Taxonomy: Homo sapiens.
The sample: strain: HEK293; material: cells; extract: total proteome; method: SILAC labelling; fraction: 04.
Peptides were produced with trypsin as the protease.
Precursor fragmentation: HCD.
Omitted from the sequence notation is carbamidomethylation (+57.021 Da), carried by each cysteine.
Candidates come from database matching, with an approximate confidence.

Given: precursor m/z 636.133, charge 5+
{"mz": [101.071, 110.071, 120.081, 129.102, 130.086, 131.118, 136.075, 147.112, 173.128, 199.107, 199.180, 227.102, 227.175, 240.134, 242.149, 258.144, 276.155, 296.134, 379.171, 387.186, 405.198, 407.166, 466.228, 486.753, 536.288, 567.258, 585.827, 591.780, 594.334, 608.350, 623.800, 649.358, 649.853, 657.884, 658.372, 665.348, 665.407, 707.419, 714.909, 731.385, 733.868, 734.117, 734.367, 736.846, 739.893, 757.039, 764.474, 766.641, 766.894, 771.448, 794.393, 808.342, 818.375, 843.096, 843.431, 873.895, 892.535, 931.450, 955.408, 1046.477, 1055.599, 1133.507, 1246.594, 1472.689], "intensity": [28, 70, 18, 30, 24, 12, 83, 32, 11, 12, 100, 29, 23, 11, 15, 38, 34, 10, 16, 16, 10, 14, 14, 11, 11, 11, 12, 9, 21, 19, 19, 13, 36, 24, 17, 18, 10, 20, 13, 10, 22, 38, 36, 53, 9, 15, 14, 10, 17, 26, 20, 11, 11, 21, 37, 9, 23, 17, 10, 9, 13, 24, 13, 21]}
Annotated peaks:
immonium Q 101.07
immonium H 110.07
immonium F 120.08
y1-H2O 129.10
y1-NH3 130.09
immonium Y 136.08
y1 147.11
internal PE-CO 199.11
a2 199.18
internal PE 227.10
b2 227.18
internal LQ 242.15
y2-H2O 258.14
y2 276.16
internal SAH 296.13
y3-H2O 387.19
y3 405.20
y7++ 466.23
y9++ 567.26
b11++ 608.35
y10++ 623.80
b12++ 657.88
y5 665.35
internal PVRVNV 665.41
b13++ 707.42
y12++ 736.85
b14++ 771.45
y6 794.39
y13++ 818.38
y21+++ 843.10
y21+++ 13C 843.43
y14-NH3++ 873.90
y7 931.45
y8 1046.48
y9 1133.51
y10 1246.59
y12 1472.69
Peptide call: LLQSAHPVRVNVVQYPELSDHEFIEEK (99%)
Chemical formula: C143H222N38O44
Matched intensity: 69%
Cleavages seen: 16 of 26
Precursor neutral mass: 3175.629 Da
Stretches of unproven order: Q3-H6, P7-N11, P16-E17, F23-I24